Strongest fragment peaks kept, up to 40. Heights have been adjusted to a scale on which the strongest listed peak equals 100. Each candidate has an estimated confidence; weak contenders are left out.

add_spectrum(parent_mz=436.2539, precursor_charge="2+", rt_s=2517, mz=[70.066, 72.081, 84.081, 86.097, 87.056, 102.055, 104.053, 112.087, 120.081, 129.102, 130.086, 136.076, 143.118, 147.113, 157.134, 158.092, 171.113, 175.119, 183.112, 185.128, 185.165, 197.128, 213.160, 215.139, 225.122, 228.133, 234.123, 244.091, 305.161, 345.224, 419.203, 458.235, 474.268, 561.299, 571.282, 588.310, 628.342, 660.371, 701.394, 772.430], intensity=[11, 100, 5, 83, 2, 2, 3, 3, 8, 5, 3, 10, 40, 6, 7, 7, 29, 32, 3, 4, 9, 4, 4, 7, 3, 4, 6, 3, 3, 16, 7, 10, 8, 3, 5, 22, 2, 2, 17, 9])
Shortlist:
1) VALNEGLR - almost certain
PTMs: none
Formula: C37H66N12O12
Theoretical neutral mass: 870.4923 Da
Mass error: +1.1 ppm
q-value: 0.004
Observed mass: 870.493 Da
Residues the ladder does not order: G6-L7
Marked peaks: [(72.081, "immonium V"), (86.097, "immonium L/I"), (143.118, "a(2)"), (175.119, "y(1)"), (171.113, "b(2)"), (588.310, "y(5)"), (701.394, "y(6)"), (345.224, "y(3)"), (772.430, "y(7)"), (474.268, "y(4)"), (157.134, "internal AL-CO"), (158.092, "y(1)-NH3"), (571.282, "y(5)-NH3"), (228.133, "internal LN"), (185.128, "internal AL"), (244.091, "internal NE"), (112.087, "immonium R-NH3"), (87.056, "immonium N"), (102.055, "immonium E")]

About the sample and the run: Sample conditions: organism: human gut metagenome; material: feces. For digestion, trypsin was used. MS/MS acquired on Q Exactive HF.